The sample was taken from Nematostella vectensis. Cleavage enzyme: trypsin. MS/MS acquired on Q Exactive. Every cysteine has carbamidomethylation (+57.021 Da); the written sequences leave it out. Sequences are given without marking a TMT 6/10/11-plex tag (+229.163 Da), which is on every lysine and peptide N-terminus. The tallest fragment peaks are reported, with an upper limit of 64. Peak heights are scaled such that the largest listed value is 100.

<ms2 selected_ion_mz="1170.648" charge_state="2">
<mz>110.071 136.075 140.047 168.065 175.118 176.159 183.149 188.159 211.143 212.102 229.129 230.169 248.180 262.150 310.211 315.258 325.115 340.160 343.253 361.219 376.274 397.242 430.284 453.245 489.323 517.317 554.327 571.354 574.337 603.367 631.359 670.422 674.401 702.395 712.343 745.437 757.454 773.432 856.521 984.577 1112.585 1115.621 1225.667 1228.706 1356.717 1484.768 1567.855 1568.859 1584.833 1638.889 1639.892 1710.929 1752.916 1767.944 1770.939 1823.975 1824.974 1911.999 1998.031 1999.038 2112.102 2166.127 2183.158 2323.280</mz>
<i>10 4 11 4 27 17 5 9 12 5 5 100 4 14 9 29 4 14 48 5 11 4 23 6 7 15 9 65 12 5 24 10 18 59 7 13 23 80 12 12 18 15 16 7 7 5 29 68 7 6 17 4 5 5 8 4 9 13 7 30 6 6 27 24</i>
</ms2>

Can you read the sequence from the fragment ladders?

Precursor m/z 1170.648 at 2+ works out to 2339.281 Da neutral mass.

y ladder (C-terminus first), start = water + proton (19.018):
y1 175.118: +156.100 = R
y2 262.150: +87.032 = S
y3 361.219: +99.069 = V
y5 571.354: +210.135 = perhaps L/I + P (order unknown)
y6 670.422: +99.068 = V
y7 757.454: +87.032 = S
y8 856.521: +99.067 = V
y9 984.577: +128.056 = Q
y10 1115.621: +131.044 = M
y11 1228.706: +113.085 = L/I
y(n) 1567.855: +339.149 = a gap that this step does not resolve
y(n) 1638.889: +71.034 = A
y(n) 1823.975: +185.086 = perhaps A + N, or G + Q (order unknown)
y(n) 1998.031: +174.056 = perhaps S + S
What is left from the last y ion to MH+: 342.26 = L/I with the terminal +229.16

b-ion ladder, read starting at the N-terminus, from a single proton (1.007):
b1 343.253: +342.246 = L/I with the terminal +229.16
b2 430.284: +87.031 = S
b3 517.317: +87.033 = S
b4 574.337: +57.020 = G
b5 631.359: +57.022 = G
b6 702.395: +71.036 = A
b7 773.432: +71.037 = A
b(n) 1112.585: +339.153 = a gap that this step does not resolve
b(n) 1225.667: +113.082 = L/I
b(n) 1356.717: +131.050 = M
b(n) 1484.768: +128.051 = Q

From these steps alone: LSSGGAA[339.153]LMQVSV[210.135]VSR. L is written for L/I.

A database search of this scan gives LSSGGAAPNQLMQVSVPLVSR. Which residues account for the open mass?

PNQ accounts for the 339.153 gap (calc. 339.154).
PL accounts for the 210.135 gap (calc. 210.137).
The peptide's calculated mass is 2339.283 Da.

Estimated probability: 99%
Assignments:
intact tag: 230.169
b7: 773.432
y5: 571.354
b6: 702.395
b1: 343.253
a1: 315.258
y14: 1567.855
y1: 175.118
b5: 631.359
y7: 757.454
b2: 430.284
a6: 674.401
b10: 1112.585
b11: 1225.667
y10: 1115.621
b3: 517.317
y2: 262.150
internal PNQ: 340.160
a7: 745.437
y9: 984.577
y8: 856.521
b4: 574.337
internal PL: 211.143
y6: 670.422
internal VPL: 310.211
y5-NH3: 554.327
b12: 1356.717
y20: 1998.031
internal PNQLMQ: 712.343
a3: 489.323
y11: 1228.706
internal PNQL: 453.245
y15: 1638.889
y3: 361.219
internal PL-CO: 183.149
b13: 1484.768
b16-NH3: 1752.916
a5: 603.367
internal PN: 212.102
y18: 1823.975
internal SVPL: 397.242